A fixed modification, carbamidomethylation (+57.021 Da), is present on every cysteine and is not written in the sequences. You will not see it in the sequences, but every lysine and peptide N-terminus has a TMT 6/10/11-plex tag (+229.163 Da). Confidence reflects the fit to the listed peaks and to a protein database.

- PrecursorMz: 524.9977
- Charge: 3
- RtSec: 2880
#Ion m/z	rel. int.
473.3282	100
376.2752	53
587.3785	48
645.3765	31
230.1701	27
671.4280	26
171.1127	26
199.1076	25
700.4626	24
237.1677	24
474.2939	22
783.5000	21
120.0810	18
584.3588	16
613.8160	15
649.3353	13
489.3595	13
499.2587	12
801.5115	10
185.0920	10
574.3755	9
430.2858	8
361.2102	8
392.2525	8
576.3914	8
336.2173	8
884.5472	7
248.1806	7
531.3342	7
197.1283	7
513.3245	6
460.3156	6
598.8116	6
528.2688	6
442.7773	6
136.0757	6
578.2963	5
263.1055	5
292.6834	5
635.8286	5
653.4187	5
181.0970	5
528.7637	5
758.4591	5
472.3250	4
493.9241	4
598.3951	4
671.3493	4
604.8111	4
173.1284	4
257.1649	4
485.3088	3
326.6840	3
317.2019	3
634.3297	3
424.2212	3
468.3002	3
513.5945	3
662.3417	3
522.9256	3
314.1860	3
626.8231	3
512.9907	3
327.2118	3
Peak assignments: y2+ = 473.33 | y1+ = 376.28 | b3+ = 587.38 | intact tag = 230.17 | y4+ = 671.43 | int(TP-CO) = 171.11 | int(TP) = 199.11 | b4+ = 700.46 | y2++ = 237.17 | b2+ = 474.29 | b5-H2O+ = 783.50 | b5+ = 801.51 | y3+ = 574.38 | b1+ = 361.21 | y4++ = 336.22 | b6-H2O+ = 884.55 | y4-H2O+ = 653.42 | int(TP-H2O) = 181.10 | y4-H2O++ = 327.21
Sequences that fit:
1) MILLTTPTPK: 99%
PTMs: only the fixed ones
Chemical formula: C67[13C]8H131N13[15N]2O18S
Explained intensity: 60%
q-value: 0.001
Peptide ends: one end was not made by the enzyme
Residues the ladder does not order: none

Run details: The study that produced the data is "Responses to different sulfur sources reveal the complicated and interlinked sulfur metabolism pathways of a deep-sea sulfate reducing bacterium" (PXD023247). The sample material stems from Oceanidesulfovibrio marinus. Sample conditions: run type: fraction series; strain: CS1; material: cells. Proteins were cut into peptides with trypsin. Fragment spectra were generated by HCD and measured on Q Exactive Plus.